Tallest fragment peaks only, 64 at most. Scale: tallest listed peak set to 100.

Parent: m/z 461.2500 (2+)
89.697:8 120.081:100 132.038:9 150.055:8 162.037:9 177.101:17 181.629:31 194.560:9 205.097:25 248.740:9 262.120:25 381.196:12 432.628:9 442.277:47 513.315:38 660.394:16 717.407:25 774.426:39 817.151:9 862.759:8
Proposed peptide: FGGFAPIGR
Confidence: 99%
Competing matches: none
Chemical formula: C44H64N12O10
Theoretical neutral mass: 920.4868 Da
Mass error: -1.5 ppm
Intensity explained: 73%
Bond coverage: 5 of 8
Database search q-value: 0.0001
Neutral mass: 920.485 Da
Specificity: one end was not made by the enzyme
Stretches of unproven order: P6-R9
Peak annotations: 120.081 -> imm F | 177.101 -> a2 | 205.097 -> b2 | 262.120 -> b3 | 442.277 -> y4 | 513.315 -> y5 | 660.394 -> y6 | 717.407 -> y7 | 774.426 -> y8

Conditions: The sample was obtained from Arabidopsis thaliana. Conditions of this sample: genotype: DCS1 overexpression (YFP tag); treatment: immunoprecipitation bait DCS1 (YFP tag). The proteins underwent trypsin digestion. Precursors were fragmented using HCD; instrument: Orbitrap Fusion.